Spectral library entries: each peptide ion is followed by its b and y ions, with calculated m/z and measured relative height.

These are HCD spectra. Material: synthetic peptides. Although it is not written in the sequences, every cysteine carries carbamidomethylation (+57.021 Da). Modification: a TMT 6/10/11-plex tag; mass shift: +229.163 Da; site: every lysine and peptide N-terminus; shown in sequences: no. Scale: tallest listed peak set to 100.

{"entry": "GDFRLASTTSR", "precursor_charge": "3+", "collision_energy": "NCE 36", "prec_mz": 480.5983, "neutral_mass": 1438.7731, "x": [175.119,262.151,287.192,353.198,363.199,402.219,445.258,446.254,464.246,488.774,519.788,539.298,549.287,551.278,577.302,589.822,622.315,633.338,735.400], "h": [23,3,2,9,3,72,1,2,2,2,100,4,6,15,3,4,16,6,15], "annotation": ["y1","y2","b1","b4(2+)","y3","b2","b6(2+)","y8(2+)","y4","b7(2+)","y9(2+)","b8(2+)","b3","y5","y10(2+)","b9(2+)","y6","b10(2+)","y7"]}

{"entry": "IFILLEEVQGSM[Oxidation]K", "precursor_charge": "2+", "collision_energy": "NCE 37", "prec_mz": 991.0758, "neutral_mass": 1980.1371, "x": [343.254,376.276,490.323,523.311,603.407,610.343,667.365,716.491,795.423,829.575,894.492,958.617,1023.534,1087.660,1152.577,1186.729,1265.661,1371.808,1378.745,1458.841,1491.829,1638.897], "h": [81,28,100,4,91,4,12,77,9,35,6,32,4,35,5,15,5,3,4,2,2,2], "annotation": ["b1","y1","b2","y2","b3","y3","y4","b4","y5","b5","y6","b6","y7","b7","y8","b8","y9","b10","y10","b11","y11","y12"]}

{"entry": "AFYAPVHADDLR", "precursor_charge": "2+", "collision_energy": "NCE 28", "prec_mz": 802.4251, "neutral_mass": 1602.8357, "x": [175.119,288.203,301.207,403.230,448.276,611.339,682.376,715.369,878.497,922.474,993.511,1156.575,1201.620,1303.643,1316.647], "h": [21,100,31,22,23,20,35,7,9,26,11,16,11,16,55], "annotation": ["y1","y2","b1","y3","b2","b3","b4","b11(2+)","b6","y8","y9","y10","b9","y11","b10"]}

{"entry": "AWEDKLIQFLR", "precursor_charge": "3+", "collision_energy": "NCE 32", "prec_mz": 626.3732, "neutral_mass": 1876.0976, "x": [175.119,288.203,301.207,435.271,487.287,544.811,563.330,573.882,601.353,616.329,631.395,657.895,676.414,695.916,721.924,731.356,788.956,795.458,852.000], "h": [58,4,19,4,5,20,8,100,37,11,21,37,6,7,54,56,27,46,47], "annotation": ["y1","y2","b1","y3","b2","b5(2+)","y4","y7(2+)","b6(2+)","b3","y8(2+)","b7(2+)","y5","y9(2+)","b8(2+)","b4","y10(2+)","b9(2+)","b10(2+)"]}

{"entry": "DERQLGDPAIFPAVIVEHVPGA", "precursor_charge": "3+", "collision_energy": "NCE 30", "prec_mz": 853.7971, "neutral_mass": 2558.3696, "x": [244.129,343.198,345.197,480.257,522.270,606.315,618.343,662.857,736.391,784.917,820.436,821.452,869.970,926.512,976.046,1040.568,1043.532,1088.610,1109.097,1158.631,1324.706,1471.774,1516.852], "h": [23,4,4,1,100,5,7,15,28,2,21,4,42,29,15,49,13,2,6,4,2,2,3], "annotation": ["y3","y4","b1","y5","b7(2+)","b9(2+)","y12(2+)","b10(2+)","b11(2+)","b12(2+)","b13(2+)","y8","b14(2+)","b15(2+)","b16(2+)","b17(2+)","b7","y11","b18(2+)","b19(2+)","b10","b11","y15"]}

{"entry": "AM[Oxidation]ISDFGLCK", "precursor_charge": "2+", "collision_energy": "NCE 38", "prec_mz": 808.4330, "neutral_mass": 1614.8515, "x": [301.207,376.276,448.243,536.306,561.327,649.390,706.412,763.386,853.480,967.476,968.507,1055.539,1168.623], "h": [100,71,33,76,10,19,52,19,90,5,24,38,14], "annotation": ["b1","y1","b2","y2","b3","y3","y4","b5","y5","b7","y6","y7","y8"]}

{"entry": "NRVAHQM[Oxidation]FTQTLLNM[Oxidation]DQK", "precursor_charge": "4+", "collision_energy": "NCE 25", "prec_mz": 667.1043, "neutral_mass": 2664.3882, "x": [376.276,383.702,440.723,486.921,497.265,504.334,520.603,558.298,595.993,619.361,634.007,665.848,668.361,683.019,721.361,729.877,764.047,766.397,780.401,836.943,880.440,893.485,950.507,993.524], "h": [46,21,43,7,14,39,32,11,11,61,11,7,75,32,14,18,4,25,57,100,39,71,25,11], "annotation": ["y1","y4(2+)","y5(2+)","b10(3+)","y6(2+)","y2","b11(3+)","b12(3+)","b13(3+)","y3","b14(3+)","b9(2+)","y9(2+)","b15(3+)","b16(3+)","b10(2+)","b17(3+)","y4","b11(2+)","b12(2+)","y5","b13(2+)","b14(2+)","y6"]}

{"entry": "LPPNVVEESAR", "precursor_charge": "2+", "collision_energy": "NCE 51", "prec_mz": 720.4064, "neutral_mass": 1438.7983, "x": [175.119,246.156,333.188,343.254,440.307,462.231,591.273,651.403,690.342,750.471,789.410,903.453,1000.506,1097.559], "h": [100,18,45,74,9,30,16,34,18,5,10,12,9,5], "annotation": ["y1","y2","y3","b1","b2","y4","y5","b4","y6","b5","y7","y8","y9","y10"]}

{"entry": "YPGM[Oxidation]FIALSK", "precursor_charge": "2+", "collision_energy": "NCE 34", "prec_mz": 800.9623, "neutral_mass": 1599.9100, "x": [376.276,393.234,463.308,490.286,547.308,576.392,604.849,647.429,694.343,760.513,841.412,907.581,954.496,1025.533,1138.617,1208.691], "h": [14,100,22,2,3,15,10,24,2,9,2,6,2,2,1,13], "annotation": ["y1","b1","y2","b2","b3","y3","y9(2+)","y4","b4","y5","b5","y6","b6","b7","b8","y9"]}

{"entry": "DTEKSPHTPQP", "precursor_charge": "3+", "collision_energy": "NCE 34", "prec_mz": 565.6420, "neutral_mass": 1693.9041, "x": [116.071,244.129,341.182,345.197,442.230,446.245,466.776,510.292,558.819,560.819,575.287,627.348,677.872,790.428], "h": [19,7,25,19,3,12,12,36,5,4,4,100,47,8], "annotation": ["y1","y2","y3","b1","y4","b2","b4(2+)","b5(2+)","b6(2+)","y8(2+)","b3","b7(2+)","b8(2+)","b10(2+)"]}

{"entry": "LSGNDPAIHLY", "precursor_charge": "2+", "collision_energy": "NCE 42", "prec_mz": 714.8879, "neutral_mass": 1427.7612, "x": [182.081,295.165,343.254,430.286,432.224,487.308,601.351,713.398,716.378,813.430,884.468,997.552], "h": [1,3,17,10,9,6,15,1,100,9,45,11], "annotation": ["y1","y2","b1","b2","y3","b3","b4","y6","b5","b6","b7","b8"]}